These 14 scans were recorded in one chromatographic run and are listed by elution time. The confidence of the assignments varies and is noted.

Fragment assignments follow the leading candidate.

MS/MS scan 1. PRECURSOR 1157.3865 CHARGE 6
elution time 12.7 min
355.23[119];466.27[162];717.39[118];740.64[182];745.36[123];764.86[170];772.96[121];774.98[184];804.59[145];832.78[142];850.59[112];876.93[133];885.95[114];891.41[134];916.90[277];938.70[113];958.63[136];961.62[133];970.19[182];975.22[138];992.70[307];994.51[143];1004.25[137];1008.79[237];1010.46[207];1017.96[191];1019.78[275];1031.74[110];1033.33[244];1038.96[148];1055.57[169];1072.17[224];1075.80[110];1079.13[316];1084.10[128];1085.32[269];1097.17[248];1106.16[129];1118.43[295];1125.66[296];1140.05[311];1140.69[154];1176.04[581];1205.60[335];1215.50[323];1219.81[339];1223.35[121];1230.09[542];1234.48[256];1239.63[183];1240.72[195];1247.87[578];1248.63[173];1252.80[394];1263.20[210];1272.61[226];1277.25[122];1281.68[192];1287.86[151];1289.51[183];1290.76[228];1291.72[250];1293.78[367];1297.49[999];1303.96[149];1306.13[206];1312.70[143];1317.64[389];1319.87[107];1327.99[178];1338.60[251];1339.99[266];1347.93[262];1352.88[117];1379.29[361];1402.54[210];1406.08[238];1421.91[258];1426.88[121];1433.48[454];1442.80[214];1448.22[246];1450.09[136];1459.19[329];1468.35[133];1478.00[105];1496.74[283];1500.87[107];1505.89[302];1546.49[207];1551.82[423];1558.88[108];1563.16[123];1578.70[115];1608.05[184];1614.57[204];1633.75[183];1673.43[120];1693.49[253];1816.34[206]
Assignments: none made
Assignment: unknown
Precursor neutral mass: 6938.275 Da

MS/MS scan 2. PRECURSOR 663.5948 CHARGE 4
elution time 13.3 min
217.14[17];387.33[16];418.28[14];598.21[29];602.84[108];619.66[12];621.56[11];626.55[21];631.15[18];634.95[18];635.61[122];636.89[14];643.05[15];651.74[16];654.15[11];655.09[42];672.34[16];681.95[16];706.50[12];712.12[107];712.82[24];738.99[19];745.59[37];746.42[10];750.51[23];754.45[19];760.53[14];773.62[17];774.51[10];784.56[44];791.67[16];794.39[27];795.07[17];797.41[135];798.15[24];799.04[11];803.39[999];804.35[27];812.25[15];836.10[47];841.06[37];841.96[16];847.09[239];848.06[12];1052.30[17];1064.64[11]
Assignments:
ion	m/z
y15(3+)	602.84
y16(3+)	635.61
y18(3+)	712.12
y19(3+)	750.51
y21(3+)	803.39
y22(3+)	847.09
b14(2+)	794.39
b19(3+)	745.59
b22(3+)	836.10
y21-H2O(3+) or y21-NH3(3+)	797.41
Assignment: LMGTDKTVRANERDYKPEEISAK
Certainty: very likely
Elemental formula: C112H187N33O39S; Bonds covered: 9 of 22; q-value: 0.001; Precursor neutral mass: 2650.350 Da

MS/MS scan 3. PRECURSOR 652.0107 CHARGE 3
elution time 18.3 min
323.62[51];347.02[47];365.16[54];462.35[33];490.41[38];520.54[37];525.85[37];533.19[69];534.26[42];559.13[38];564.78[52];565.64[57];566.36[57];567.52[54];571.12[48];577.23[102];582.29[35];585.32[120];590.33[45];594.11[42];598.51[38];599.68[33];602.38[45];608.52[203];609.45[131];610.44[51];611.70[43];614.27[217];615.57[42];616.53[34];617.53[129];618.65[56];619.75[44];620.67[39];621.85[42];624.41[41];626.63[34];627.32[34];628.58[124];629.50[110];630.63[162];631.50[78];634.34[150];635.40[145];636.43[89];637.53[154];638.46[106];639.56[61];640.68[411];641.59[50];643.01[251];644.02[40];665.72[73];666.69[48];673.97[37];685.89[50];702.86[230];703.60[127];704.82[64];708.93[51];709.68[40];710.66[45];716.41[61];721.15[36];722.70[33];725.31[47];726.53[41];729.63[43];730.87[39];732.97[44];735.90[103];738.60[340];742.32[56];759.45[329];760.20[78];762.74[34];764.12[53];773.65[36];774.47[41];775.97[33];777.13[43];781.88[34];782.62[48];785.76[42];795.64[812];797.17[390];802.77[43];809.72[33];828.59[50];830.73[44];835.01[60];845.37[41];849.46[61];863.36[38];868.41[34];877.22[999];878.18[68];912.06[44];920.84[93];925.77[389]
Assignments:
ion	m/z
y12(2+)	702.86
y13(2+)	738.60
y14(2+)	795.64
y15(2+)	877.22
y15(3+)	585.32
y16(2+)	920.84
y16(3+)	614.27
b3	365.16
y11-H2O(2+)	637.53
Assignment: NSYNAIQLAAFDKKQSR
Certainty: very likely
Elemental formula: C85H136N26O27; Bonds covered: 5 of 16; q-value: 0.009; Precursor neutral mass: 1953.010 Da

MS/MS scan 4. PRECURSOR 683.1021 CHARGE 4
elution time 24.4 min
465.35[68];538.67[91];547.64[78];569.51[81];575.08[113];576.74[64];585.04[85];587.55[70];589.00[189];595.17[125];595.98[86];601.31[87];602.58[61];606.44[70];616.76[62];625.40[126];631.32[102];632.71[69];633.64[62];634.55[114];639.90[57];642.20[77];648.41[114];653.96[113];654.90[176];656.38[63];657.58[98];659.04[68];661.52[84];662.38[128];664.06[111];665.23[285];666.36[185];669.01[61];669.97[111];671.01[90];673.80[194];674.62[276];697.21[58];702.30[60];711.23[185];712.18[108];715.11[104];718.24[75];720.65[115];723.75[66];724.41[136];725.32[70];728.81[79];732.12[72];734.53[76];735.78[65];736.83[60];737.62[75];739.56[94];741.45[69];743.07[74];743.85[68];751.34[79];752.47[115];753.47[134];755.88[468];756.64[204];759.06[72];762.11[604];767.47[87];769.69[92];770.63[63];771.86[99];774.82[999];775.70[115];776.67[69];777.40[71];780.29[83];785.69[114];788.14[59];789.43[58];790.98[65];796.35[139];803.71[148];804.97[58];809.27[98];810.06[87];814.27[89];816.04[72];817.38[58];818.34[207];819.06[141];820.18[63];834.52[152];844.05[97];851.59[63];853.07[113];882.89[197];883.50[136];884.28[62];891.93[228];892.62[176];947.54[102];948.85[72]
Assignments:
ion	m/z
y13(2+)	762.11
y15(2+)	891.93
b8	834.52
b9	947.54
b12(2+)	654.90
b14(2+)	755.88
Assignment: STQSKNSTIFLTDSPDEAYQKIQK
Certainty: very likely
Elemental formula: C118H189N31O43; Bonds covered: 5 of 23; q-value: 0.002; Precursor neutral mass: 2728.379 Da

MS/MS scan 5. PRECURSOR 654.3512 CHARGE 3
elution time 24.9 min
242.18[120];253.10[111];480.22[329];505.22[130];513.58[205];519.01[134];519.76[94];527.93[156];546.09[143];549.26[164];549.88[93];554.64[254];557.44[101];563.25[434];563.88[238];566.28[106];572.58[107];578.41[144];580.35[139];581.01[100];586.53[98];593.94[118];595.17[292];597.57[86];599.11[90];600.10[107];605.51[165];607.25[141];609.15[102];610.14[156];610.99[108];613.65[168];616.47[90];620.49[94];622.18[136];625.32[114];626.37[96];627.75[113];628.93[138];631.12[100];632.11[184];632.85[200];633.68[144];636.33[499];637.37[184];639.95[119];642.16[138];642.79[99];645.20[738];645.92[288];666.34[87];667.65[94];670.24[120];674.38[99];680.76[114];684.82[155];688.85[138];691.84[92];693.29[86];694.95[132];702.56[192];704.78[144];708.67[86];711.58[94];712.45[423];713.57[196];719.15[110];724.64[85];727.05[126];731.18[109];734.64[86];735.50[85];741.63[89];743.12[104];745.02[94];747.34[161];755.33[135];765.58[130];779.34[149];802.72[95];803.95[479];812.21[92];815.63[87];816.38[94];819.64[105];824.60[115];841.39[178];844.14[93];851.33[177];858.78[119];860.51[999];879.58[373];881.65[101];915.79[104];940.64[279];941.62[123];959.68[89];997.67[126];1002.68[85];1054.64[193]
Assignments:
ion	m/z
y9(2+)	480.22
y15(2+)	803.95
y16(2+)	860.51
b2	242.18
b5	557.44
b9	1002.68
b13(2+)	708.67
Assignment: LQLSDFKVAPQTSSSQPK
Certainty: toss-up
Precursor neutral mass: 1960.032 Da

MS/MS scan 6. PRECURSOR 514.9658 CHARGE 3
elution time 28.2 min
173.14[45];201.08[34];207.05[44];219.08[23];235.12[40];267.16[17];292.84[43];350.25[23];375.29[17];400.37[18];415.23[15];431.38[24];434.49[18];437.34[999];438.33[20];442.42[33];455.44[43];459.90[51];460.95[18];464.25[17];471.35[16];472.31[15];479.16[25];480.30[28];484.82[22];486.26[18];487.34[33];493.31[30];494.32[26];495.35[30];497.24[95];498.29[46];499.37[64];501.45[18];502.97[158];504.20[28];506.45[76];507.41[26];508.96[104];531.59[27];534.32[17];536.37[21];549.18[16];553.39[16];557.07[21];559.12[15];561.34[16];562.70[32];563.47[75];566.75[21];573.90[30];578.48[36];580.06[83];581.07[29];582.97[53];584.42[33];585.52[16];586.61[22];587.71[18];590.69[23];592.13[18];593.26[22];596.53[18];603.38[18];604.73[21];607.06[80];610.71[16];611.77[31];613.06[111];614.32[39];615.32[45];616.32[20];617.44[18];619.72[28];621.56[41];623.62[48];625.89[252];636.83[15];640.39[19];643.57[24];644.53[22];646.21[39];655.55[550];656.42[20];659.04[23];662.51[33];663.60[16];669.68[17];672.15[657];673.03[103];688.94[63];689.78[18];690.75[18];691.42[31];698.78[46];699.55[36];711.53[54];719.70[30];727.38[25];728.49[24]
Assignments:
ion	m/z
y4	487.34
y5	584.42
y12(2+)	672.15
b2	201.08
p-H2O(3+)	508.96
y5 isotope	585.52
Assignment: SLTDNTLVDPLKVK
Certainty: very likely
Elemental formula: C68H119N17O23; Bonds covered: 3 of 13; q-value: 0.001; Precursor neutral mass: 1541.876 Da

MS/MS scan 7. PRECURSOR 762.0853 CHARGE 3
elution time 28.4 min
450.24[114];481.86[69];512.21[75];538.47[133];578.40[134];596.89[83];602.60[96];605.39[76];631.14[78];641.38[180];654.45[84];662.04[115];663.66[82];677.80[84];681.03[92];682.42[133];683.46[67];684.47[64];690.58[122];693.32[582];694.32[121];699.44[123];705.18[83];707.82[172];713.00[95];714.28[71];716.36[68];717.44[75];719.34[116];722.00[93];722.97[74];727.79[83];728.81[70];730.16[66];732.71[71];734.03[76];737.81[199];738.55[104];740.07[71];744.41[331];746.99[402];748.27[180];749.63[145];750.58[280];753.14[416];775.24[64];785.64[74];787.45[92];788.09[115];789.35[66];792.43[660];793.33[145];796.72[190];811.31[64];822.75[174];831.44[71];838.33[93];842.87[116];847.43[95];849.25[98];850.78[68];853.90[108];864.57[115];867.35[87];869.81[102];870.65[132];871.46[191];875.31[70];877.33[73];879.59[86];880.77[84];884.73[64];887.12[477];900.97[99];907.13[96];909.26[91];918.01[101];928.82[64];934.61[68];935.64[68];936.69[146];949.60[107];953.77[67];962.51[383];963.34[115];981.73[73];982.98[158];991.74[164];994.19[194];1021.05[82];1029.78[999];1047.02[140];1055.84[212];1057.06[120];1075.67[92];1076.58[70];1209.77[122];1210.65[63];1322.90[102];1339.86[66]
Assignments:
ion	m/z
y3	450.24
y4	578.40
y5	693.32
y6	792.43
y7	962.51
y7(2+)	481.86
y8	1075.67
y8(2+)	538.47
y10(2+)	602.60
y12(2+)	707.82
y14(2+)	822.75
y15(2+)	887.12
y16(2+)	936.69
y17(2+)	994.19
y18(2+)	1029.78
b5	512.21
b6	641.38
b12(2+)	605.39
b13(2+)	662.04
b14(2+)	746.99
b15(2+)	796.72
b16(2+)	853.90
b17(2+)	918.01
b18(2+)	991.74
b19(2+)	1055.84
b9-H2O	949.60
y5 isotope	694.32
y6 isotope	793.33
y7 isotope	963.34
y8 isotope	1076.58
Assignment: ILADVEKTPNGAIK[Acetyl]VDQFQR
Certainty: near certain
Elemental formula: C101H166N28O32; Bonds covered: 15 of 19; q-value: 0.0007; Precursor neutral mass: 2283.234 Da

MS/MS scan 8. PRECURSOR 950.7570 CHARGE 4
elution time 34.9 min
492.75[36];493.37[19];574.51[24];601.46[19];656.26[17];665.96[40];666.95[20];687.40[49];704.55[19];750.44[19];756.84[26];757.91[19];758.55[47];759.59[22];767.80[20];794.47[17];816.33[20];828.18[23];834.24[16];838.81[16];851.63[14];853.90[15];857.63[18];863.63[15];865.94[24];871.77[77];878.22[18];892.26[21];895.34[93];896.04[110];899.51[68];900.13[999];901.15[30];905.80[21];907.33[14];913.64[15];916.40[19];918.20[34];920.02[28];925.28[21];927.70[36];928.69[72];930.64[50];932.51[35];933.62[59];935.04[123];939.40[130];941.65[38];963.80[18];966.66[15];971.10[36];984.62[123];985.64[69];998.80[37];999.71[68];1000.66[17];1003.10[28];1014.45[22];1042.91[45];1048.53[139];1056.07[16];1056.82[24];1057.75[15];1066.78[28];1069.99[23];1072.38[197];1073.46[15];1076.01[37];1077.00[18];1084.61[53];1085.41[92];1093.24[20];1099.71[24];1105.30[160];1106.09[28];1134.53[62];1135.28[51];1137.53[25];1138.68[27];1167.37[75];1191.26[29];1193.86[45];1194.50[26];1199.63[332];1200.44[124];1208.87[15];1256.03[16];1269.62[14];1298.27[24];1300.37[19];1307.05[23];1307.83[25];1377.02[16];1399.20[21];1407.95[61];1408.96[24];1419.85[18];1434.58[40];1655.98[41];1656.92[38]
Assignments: none made
Assignment: unknown
Precursor neutral mass: 3798.999 Da

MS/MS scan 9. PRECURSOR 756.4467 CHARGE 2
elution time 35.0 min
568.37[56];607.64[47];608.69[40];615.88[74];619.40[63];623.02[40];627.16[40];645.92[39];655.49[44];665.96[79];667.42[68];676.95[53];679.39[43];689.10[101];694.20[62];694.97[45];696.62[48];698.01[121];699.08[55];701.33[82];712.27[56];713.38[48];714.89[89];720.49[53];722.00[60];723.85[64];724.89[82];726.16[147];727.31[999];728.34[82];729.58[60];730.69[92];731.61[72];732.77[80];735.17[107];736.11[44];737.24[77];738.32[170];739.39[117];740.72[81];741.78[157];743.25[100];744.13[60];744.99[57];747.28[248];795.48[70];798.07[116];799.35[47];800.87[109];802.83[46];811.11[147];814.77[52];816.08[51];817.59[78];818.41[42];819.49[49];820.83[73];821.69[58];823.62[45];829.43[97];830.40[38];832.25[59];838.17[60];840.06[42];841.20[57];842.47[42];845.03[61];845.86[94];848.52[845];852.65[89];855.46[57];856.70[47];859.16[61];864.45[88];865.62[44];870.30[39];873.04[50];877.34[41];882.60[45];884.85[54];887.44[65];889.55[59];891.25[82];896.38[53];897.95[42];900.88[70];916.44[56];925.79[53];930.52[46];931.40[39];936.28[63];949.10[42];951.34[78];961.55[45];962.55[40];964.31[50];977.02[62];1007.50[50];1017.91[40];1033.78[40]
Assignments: none made
Assignment: no reliable match
Precursor neutral mass: 1510.879 Da

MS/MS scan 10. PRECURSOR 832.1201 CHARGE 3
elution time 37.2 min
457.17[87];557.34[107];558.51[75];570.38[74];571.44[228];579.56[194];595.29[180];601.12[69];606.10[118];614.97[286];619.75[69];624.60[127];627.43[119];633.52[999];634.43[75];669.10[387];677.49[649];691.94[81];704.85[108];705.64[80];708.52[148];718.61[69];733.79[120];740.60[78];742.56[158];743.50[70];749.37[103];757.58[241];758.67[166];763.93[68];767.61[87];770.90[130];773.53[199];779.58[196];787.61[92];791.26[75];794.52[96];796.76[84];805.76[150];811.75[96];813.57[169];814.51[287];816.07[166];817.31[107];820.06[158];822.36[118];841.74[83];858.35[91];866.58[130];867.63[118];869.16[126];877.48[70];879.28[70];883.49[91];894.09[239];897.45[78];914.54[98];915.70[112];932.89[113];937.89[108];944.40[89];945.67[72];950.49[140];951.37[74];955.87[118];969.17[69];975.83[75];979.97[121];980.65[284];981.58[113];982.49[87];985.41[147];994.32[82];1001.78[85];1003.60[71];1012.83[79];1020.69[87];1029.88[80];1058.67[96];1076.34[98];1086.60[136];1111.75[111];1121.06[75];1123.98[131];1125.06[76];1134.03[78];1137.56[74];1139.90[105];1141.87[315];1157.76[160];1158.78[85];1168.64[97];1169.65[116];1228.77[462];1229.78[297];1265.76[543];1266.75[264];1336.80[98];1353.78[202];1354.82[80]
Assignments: none made
Assignment: no confident match
Precursor neutral mass: 2493.338 Da

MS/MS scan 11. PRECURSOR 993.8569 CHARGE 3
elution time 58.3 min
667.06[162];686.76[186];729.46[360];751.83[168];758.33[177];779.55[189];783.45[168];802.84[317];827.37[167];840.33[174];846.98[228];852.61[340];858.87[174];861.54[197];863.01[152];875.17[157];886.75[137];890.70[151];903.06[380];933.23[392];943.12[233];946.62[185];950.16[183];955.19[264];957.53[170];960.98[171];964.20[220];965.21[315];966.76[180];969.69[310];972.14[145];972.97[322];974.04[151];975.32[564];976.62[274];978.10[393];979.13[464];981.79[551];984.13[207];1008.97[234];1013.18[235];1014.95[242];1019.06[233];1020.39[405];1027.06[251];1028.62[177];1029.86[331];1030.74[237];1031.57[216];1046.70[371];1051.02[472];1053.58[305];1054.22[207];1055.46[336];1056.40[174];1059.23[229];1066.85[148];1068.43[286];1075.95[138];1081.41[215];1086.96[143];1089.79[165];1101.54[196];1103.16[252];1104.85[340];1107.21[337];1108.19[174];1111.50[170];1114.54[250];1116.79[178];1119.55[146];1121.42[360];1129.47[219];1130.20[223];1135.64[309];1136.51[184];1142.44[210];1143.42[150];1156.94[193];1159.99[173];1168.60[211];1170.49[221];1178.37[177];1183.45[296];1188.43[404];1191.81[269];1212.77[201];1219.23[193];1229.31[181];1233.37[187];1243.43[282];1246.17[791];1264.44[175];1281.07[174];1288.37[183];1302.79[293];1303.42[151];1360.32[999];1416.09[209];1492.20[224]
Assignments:
ion	m/z
y13(2+)	729.46
y14(2+)	802.84
y15(2+)	852.61
y16(2+)	903.06
y19(2+)	1046.70
y20(2+)	1103.16
y22(2+)	1188.43
y23(2+)	1246.17
y24(2+)	1302.79
y25(2+)	1360.32
y8 or y17(2+)	946.62
Assignment: FLDIDGNLLSSTVFGPIDETNDIRLSK
Certainty: near certain
Elemental formula: C132H211N33O45; Bonds covered: 10 of 26; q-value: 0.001; Precursor neutral mass: 2978.549 Da

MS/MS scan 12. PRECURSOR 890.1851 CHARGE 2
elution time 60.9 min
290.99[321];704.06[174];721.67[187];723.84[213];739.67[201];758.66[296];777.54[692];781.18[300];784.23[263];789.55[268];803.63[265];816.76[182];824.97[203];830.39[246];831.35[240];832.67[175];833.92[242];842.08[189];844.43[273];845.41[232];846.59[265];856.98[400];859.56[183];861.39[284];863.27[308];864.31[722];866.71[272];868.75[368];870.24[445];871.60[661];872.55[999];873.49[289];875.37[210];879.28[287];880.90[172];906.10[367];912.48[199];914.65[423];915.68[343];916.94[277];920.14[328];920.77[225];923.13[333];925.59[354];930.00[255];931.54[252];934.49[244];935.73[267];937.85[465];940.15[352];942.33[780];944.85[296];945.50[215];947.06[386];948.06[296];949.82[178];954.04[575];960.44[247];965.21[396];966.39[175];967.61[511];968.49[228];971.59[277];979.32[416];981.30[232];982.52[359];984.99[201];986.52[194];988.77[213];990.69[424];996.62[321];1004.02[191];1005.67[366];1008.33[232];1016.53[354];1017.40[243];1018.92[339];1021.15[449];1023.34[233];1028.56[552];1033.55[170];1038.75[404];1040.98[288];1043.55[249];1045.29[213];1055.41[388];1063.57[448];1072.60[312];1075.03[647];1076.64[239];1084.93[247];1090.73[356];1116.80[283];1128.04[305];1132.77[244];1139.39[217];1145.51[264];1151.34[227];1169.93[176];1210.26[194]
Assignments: none made
Assignment: not identified
Precursor neutral mass: 1778.356 Da

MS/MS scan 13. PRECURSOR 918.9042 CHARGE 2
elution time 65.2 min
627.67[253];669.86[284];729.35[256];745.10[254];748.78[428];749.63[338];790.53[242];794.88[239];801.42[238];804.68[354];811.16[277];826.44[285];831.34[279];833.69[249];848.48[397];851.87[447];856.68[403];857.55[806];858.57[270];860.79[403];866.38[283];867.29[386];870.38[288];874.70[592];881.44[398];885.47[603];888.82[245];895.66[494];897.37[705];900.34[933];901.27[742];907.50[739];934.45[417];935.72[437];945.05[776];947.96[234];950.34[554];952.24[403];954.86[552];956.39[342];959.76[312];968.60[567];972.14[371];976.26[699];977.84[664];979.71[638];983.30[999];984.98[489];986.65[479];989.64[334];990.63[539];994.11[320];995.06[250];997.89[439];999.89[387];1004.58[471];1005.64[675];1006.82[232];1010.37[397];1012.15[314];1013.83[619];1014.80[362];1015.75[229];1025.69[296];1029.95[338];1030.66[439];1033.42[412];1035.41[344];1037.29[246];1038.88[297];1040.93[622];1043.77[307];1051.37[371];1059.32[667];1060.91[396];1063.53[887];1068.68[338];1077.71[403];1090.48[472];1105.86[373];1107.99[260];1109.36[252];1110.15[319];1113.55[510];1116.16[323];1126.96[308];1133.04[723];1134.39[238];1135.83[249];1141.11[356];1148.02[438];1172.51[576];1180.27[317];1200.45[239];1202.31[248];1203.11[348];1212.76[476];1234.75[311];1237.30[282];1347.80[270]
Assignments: none made
Assignment: not identified
Precursor neutral mass: 1835.794 Da

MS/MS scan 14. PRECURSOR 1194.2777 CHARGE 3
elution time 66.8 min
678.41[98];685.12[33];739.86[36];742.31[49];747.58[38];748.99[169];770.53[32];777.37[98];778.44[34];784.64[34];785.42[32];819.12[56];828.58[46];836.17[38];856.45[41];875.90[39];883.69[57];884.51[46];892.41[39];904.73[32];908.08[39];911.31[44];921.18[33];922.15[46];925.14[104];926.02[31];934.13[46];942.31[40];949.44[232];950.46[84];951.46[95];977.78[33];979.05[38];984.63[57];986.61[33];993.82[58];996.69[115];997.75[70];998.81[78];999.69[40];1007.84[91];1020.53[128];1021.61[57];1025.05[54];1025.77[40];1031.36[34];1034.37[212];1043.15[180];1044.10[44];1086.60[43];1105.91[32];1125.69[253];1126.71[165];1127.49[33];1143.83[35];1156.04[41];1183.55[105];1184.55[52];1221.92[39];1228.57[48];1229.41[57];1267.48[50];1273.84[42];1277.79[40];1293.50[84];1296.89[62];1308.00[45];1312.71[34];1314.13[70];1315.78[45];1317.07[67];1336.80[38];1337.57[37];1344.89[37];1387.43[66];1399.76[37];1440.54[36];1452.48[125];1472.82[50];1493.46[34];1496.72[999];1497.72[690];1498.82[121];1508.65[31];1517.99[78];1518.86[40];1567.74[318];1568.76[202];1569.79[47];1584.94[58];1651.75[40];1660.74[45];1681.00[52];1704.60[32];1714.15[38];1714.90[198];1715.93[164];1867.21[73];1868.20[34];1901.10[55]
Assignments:
ion	m/z
y6	678.41
y7	777.37
y8	892.41
y9	949.44
y10	1020.53
y11	1183.55
y12	1312.71
y13	1399.76
y14	1496.72
y14(2+)	748.99
y15	1567.74
y16	1714.90
y24(2+)	1293.50
b8	770.53
b9	883.69
b10	996.69
b11	1125.69
b16	1681.00
b18(2+)	934.13
b19(2+)	1007.84
b20(2+)	1043.15
b28(2+)	1452.48
b29(2+)	1517.99
b18-H2O(2+)	925.14
b20-H2O(2+)	1034.37
y7 isotope	778.44
y9 isotope	950.46
b10 isotope	997.75
y10 isotope	1021.61
b11 isotope	1126.71
y11 isotope	1184.55
y14 isotope	1497.72
y15 isotope	1568.76
y16 isotope	1715.93
Assignment: ARDAVGTVLLEPIMDVSVFAPSEYAGDVMGDLSR
Certainty: near certain
Elemental formula: C156H250N40O52S2; Bonds covered: 17 of 33; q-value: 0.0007; Precursor neutral mass: 3579.811 Da

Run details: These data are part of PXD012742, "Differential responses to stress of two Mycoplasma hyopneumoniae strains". Species in the dataset: Mesomycoplasma hyopneumoniae J and Mesomycoplasma hyopneumoniae 7448. The study compares proteome responses to heat and oxidative stress between a pathogenic (7448) and a non-pathogenic (J) strain of Mycoplasma hyopneumoniae. Cultures of each strain were grown under control or stress conditions, with biological replicates each analysed twice by LC-MS/MS. Sample conditions: strain: 7448; treatment: control (no stress). Protease used: trypsin. Setup: LTQ Orbitrap Elite, CID. The fragment scans are low resolution (about ±0.5 m/z).